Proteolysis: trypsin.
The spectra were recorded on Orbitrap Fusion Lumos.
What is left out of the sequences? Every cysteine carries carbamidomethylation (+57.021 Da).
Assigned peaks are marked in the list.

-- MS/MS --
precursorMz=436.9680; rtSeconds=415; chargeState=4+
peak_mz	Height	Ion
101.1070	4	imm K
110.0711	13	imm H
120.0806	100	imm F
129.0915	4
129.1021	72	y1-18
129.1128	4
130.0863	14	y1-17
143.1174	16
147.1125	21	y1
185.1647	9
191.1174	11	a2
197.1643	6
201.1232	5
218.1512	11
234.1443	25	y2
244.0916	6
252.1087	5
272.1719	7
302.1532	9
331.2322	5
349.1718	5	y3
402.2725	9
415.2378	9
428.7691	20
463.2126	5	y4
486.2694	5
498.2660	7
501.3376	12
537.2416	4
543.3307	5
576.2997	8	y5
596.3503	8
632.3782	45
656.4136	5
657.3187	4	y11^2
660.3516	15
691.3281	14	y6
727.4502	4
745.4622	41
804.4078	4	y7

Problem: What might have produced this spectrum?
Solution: FAVNHDEKLDLNDSK 99%

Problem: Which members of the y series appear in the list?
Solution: y1, y2, y3, y4, y5, y6, y7 and y11.